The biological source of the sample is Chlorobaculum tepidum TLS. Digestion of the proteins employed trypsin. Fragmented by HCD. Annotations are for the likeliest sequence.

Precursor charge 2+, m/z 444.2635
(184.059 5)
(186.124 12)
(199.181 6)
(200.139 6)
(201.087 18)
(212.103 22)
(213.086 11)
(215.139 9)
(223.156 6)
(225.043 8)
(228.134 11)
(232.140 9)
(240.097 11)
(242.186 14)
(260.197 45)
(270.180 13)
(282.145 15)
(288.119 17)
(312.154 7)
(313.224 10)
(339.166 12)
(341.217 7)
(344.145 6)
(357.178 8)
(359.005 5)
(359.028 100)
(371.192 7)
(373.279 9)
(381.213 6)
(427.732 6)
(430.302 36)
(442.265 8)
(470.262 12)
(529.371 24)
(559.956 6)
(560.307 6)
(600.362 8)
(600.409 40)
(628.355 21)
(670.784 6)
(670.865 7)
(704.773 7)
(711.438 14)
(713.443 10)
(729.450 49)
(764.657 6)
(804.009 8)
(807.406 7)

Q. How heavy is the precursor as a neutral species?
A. Taking the proton mass 1.00728 off the m/z and then multiplying by 2 gives 886.512 Da.

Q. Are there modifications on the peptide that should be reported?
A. None to report.

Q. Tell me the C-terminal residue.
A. Lysine [K].

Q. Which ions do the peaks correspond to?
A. int. AVG = 228.134, y2-H2O = 242.186, y2 = 260.197, int. VGI = 270.180, b3 = 288.119, int. AVGI = 341.217, int. EAVG = 357.178, int. AEAV = 371.192, y3 = 373.279, y4 = 430.302, y5 = 529.371, y6 = 600.409, y7-H2O = 711.438, y7 = 729.450

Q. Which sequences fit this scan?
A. SAEAVGILK
Est. probability: 99%

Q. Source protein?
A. magnesium chelatase (bchH-1, Q8KB39), residues 318 to 326.

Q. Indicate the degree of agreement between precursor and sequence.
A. With a calculated m/z of 444.2635, the error comes to +0.1 ppm.

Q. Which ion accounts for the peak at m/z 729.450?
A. The peak at m/z 729.450 is the ion y7, which here means the last 7 residues (EAVGILK), charge 1+.

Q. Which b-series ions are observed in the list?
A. b3.